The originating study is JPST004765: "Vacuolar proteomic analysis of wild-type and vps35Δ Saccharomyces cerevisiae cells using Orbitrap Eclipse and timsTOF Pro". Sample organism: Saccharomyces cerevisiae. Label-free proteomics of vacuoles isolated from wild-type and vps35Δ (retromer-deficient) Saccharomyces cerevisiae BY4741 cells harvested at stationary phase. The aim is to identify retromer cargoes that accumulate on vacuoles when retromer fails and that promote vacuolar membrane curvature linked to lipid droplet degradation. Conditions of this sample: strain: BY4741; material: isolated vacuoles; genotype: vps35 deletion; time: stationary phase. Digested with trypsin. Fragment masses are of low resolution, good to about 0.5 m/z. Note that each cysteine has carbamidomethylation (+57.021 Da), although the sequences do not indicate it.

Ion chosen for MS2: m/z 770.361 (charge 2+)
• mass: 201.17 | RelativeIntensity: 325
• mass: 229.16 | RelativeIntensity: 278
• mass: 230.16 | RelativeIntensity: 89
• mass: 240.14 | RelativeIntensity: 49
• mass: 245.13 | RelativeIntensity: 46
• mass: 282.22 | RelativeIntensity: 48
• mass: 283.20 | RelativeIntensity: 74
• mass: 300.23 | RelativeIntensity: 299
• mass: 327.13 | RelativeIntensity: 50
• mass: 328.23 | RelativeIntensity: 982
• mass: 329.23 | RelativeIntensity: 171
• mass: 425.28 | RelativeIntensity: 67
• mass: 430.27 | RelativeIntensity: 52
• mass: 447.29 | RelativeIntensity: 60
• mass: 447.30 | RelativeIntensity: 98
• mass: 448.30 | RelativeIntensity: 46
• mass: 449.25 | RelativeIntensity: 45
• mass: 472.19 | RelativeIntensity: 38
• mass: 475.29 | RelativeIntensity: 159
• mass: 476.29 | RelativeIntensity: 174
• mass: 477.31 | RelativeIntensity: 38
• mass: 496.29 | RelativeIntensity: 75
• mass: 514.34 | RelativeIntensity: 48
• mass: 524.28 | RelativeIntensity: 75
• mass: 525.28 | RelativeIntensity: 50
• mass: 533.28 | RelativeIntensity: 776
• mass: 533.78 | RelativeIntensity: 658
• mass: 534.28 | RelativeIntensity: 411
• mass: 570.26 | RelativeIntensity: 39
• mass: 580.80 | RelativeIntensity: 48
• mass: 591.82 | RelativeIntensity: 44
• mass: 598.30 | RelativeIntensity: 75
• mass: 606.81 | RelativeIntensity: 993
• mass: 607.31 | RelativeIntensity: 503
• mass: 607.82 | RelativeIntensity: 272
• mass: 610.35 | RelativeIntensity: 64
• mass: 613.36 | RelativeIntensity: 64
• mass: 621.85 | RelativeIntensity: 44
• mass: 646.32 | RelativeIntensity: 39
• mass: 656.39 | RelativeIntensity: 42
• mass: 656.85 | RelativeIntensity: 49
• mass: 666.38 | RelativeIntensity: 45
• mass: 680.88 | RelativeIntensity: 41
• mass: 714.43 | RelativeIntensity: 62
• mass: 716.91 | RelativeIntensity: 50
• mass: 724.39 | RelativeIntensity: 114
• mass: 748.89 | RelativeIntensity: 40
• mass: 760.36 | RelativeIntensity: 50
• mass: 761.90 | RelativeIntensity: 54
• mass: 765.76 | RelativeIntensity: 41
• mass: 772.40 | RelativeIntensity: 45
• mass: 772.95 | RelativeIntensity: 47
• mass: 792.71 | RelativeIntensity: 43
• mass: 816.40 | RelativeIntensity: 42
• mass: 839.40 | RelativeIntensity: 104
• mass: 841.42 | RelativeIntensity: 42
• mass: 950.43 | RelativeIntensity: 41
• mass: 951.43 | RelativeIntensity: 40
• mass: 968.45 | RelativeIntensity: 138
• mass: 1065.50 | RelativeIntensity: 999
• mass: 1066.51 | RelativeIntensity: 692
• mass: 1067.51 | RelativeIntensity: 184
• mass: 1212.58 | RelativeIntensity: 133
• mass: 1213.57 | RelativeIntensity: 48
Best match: DLVFPEDNNFAMK
Estimated probability: 99%
Formula: C69H102N16O22S; Share of listed intensity explained: 60%; Cleavages seen: 8 of 12; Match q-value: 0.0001; Residues whose order the peaks leave open: D1-L2, F10-K13
Explained peaks:
• mass: 201.17 | RelativeIntensity: 325 | assignment: a(2)
• mass: 229.16 | RelativeIntensity: 278 | assignment: b(2)
• mass: 230.16 | RelativeIntensity: 89 | assignment: ?
• mass: 240.14 | RelativeIntensity: 49 | assignment: ?
• mass: 245.13 | RelativeIntensity: 46 | assignment: ?
• mass: 282.22 | RelativeIntensity: 48 | assignment: ?
• mass: 283.20 | RelativeIntensity: 74 | assignment: ?
• mass: 300.23 | RelativeIntensity: 299 | assignment: a(3)
• mass: 327.13 | RelativeIntensity: 50 | assignment: ?
• mass: 328.23 | RelativeIntensity: 982 | assignment: b(3)
• mass: 329.23 | RelativeIntensity: 171 | assignment: ?
• mass: 425.28 | RelativeIntensity: 67 | assignment: ?
• mass: 430.27 | RelativeIntensity: 52 | assignment: ?
• mass: 447.29 | RelativeIntensity: 60 | assignment: ?
• mass: 447.30 | RelativeIntensity: 98 | assignment: a(4)
• mass: 448.30 | RelativeIntensity: 46 | assignment: ?
• mass: 449.25 | RelativeIntensity: 45 | assignment: ?
• mass: 472.19 | RelativeIntensity: 38 | assignment: ?
• mass: 475.29 | RelativeIntensity: 159 | assignment: b(4)
• mass: 476.29 | RelativeIntensity: 174 | assignment: ?
• mass: 477.31 | RelativeIntensity: 38 | assignment: ?
• mass: 496.29 | RelativeIntensity: 75 | assignment: y(4)
• mass: 514.34 | RelativeIntensity: 48 | assignment: ?
• mass: 524.28 | RelativeIntensity: 75 | assignment: ?
• mass: 525.28 | RelativeIntensity: 50 | assignment: ?
• mass: 533.28 | RelativeIntensity: 776 | assignment: y(9)++
• mass: 533.78 | RelativeIntensity: 658 | assignment: ?
• mass: 534.28 | RelativeIntensity: 411 | assignment: ?
• mass: 570.26 | RelativeIntensity: 39 | assignment: ?
• mass: 580.80 | RelativeIntensity: 48 | assignment: ?
• mass: 591.82 | RelativeIntensity: 44 | assignment: ?
• mass: 598.30 | RelativeIntensity: 75 | assignment: ?
• mass: 606.81 | RelativeIntensity: 993 | assignment: y(10)++
• mass: 607.31 | RelativeIntensity: 503 | assignment: ?
• mass: 607.82 | RelativeIntensity: 272 | assignment: ?
• mass: 610.35 | RelativeIntensity: 64 | assignment: y(5)
• mass: 613.36 | RelativeIntensity: 64 | assignment: ?
• mass: 621.85 | RelativeIntensity: 44 | assignment: ?
• mass: 646.32 | RelativeIntensity: 39 | assignment: ?
• mass: 656.39 | RelativeIntensity: 42 | assignment: y(11)++
• mass: 656.85 | RelativeIntensity: 49 | assignment: ?
• mass: 666.38 | RelativeIntensity: 45 | assignment: ?
• mass: 680.88 | RelativeIntensity: 41 | assignment: ?
• mass: 714.43 | RelativeIntensity: 62 | assignment: ?
• mass: 716.91 | RelativeIntensity: 50 | assignment: ?
• mass: 724.39 | RelativeIntensity: 114 | assignment: y(6)
• mass: 748.89 | RelativeIntensity: 40 | assignment: ?
• mass: 760.36 | RelativeIntensity: 50 | assignment: ?
• mass: 761.90 | RelativeIntensity: 54 | assignment: ?
• mass: 765.76 | RelativeIntensity: 41 | assignment: ?
• mass: 772.40 | RelativeIntensity: 45 | assignment: ?
• mass: 772.95 | RelativeIntensity: 47 | assignment: ?
• mass: 792.71 | RelativeIntensity: 43 | assignment: ?
• mass: 816.40 | RelativeIntensity: 42 | assignment: b(7)
• mass: 839.40 | RelativeIntensity: 104 | assignment: y(7)
• mass: 841.42 | RelativeIntensity: 42 | assignment: ?
• mass: 950.43 | RelativeIntensity: 41 | assignment: y(8)-H2O
• mass: 951.43 | RelativeIntensity: 40 | assignment: ?
• mass: 968.45 | RelativeIntensity: 138 | assignment: y(8)
• mass: 1065.50 | RelativeIntensity: 999 | assignment: y(9)
• mass: 1066.51 | RelativeIntensity: 692 | assignment: y(9) isotope
• mass: 1067.51 | RelativeIntensity: 184 | assignment: ?
• mass: 1212.58 | RelativeIntensity: 133 | assignment: y(10)
• mass: 1213.57 | RelativeIntensity: 48 | assignment: y(10) isotope